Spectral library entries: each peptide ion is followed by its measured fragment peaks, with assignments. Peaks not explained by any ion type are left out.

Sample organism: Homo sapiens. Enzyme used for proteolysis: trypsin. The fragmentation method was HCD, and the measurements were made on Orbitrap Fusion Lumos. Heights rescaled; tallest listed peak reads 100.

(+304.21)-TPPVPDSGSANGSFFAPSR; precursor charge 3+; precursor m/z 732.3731
175.12,6.1 y1
185.09,7.3 internal-PS
213.09,18.5 internal-PD
282.11,3.6 internal-PDS-H2O
294.18,4.0 internal-PPV
300.12,10.4 internal-PDS
305.21,3.8 whole tag
342.18,7.9 y3-NH3
357.14,3.1 internal-PDSG
359.20,26.7 y3
378.27,5.4 a1
406.26,100.0 b1
413.21,2.8 y4-NH3
430.24,18.3 y4
444.17,3.9 internal-PDSGS
485.31,3.7 b2-H2O
503.32,3.0 b2
577.31,13.3 y5
671.44,18.0 a4
699.44,75.2 b4
724.38,10.3 y6
811.41,9.6 y7
868.43,20.5 y8
911.52,3.5 b6
965.45,4.1 y9-NH3
982.47,23.4 y9
1053.51,15.1 y10
1140.54,8.2 y11
1197.56,8.1 y12
1198.57,8.9 y12 isotope
1267.58,4.0 y13-NH3
1284.60,12.1 y13
1285.60,12.3 y13 isotope
1382.61,3.7 y14-NH3
1399.62,8.5 y14
1400.63,10.7 y14 isotope
1479.66,5.7 y15-NH3
1496.68,12.7 y15
1497.68,17.0 y15 isotope
Confidence in the match: high

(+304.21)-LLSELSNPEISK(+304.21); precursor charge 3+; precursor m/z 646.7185
183.11,3.1 internal-LS-H2O
199.07,3.4 internal-SE-H2O
199.11,22.6 internal-PE-CO
201.12,2.9 internal-LS
202.08,2.5 internal-SN
212.10,3.6 internal-NP
217.08,3.6 internal-SE
227.10,51.8 internal-PE
305.21,9.4 whole tag
340.19,7.6 internal-PEI
341.15,4.0 internal-NPE
390.30,4.0 a1
418.30,23.3 b1
430.26,11.7 y5-H2O++
439.27,18.2 y5++
451.32,41.1 y1
531.38,28.2 b2
538.35,100.0 y2
600.40,10.6 b3-H2O
618.41,18.4 b3
651.44,59.0 y3
719.46,6.1 a4
729.45,7.7 b4-H2O
747.46,79.9 b4
762.47,9.9 y4-H2O
780.48,17.1 y4
832.55,3.9 a5
860.54,27.9 b5
877.53,34.7 y5
929.56,22.3 b6-H2O
947.57,21.0 b6
1033.62,5.9 a7
1043.60,10.0 b7-H2O
1044.60,10.7 b7-H2O isotope
1061.61,29.4 b7
Confidence in the match: high

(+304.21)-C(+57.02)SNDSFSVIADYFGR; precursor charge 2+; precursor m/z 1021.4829
120.08,7.8 imm. F
136.08,7.2 imm. Y
175.12,17.0 y1
305.21,7.8 whole tag
379.21,7.5 y3
437.25,5.0 a1
465.24,18.3 b1
542.27,100.0 y4
657.30,7.4 y5
728.34,9.9 y6
781.35,31.1 b4
841.42,10.9 y7
868.38,8.0 b5
1012.98,18.7 p-NH3++
1027.51,5.8 y9
1028.52,6.3 y9 isotope
1102.48,11.1 b7
1103.48,11.7 b7 isotope
1174.58,6.1 y10
1201.55,12.2 b8
1202.55,15.6 b8 isotope
1261.62,42.2 y11
1500.69,8.2 b11
Confidence in the match: high

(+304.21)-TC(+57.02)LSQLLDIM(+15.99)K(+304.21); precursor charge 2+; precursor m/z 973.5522
305.21,31.6 whole tag
406.26,32.7 b1
451.32,60.4 y1
534.36,49.7 y2-CH4SO
566.29,30.8 b2
598.36,21.6 y2
647.44,33.7 y3-CH4SO
651.38,14.1 a3
679.38,30.1 b3
711.44,26.0 y3
762.47,26.1 y4-CH4SO
766.41,28.9 b4
826.47,20.5 y4
866.48,8.0 a5
875.55,20.4 y5-CH4SO
876.46,10.2 b5-H2O
894.47,43.6 b5
939.55,15.1 y5
941.55,44.7 p-CH4SO++
988.64,13.1 y6-CH4SO
1007.55,48.8 b6
1008.55,53.9 b6 isotope
1052.63,8.5 y6
1120.64,28.4 b7
1203.73,12.1 y8-CH4SO
1235.66,77.1 b8
1236.67,100.0 b8 isotope
1320.75,14.9 a9
1348.75,24.5 b9
Confidence in the match: high

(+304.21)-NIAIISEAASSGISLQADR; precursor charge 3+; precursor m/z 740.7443
175.12,18.8 y1
183.11,6.1 internal-IS-H2O
199.07,2.9 internal-SE-H2O
201.12,4.0 internal-IS
217.08,13.8 internal-SE
230.11,2.4 internal-AAS
288.12,10.5 internal-SEA
290.15,4.5 y2
361.18,5.4 y3
401.20,3.0 internal-ISEA
419.26,4.5 b1
472.21,2.9 y4-NH3
489.24,9.0 y4
532.34,19.3 b2
602.32,7.5 y5
603.38,74.5 b3
688.47,3.2 a4
689.36,28.4 y6
716.46,100.0 b4
802.44,10.1 y7
829.55,26.3 b5
859.46,39.6 y8
898.57,7.2 b6-H2O
916.58,5.9 b6
946.49,29.2 y9
1015.52,4.7 y10-H2O
1027.61,2.7 b7-H2O
1033.53,51.8 y10
1045.62,7.0 b7
1086.55,4.4 y11-H2O
1104.56,31.3 y11
1116.65,4.7 b8
1157.60,2.7 y12-H2O
1175.60,17.6 y12
1304.65,4.4 y13
1391.67,11.6 y14
Confidence in the match: high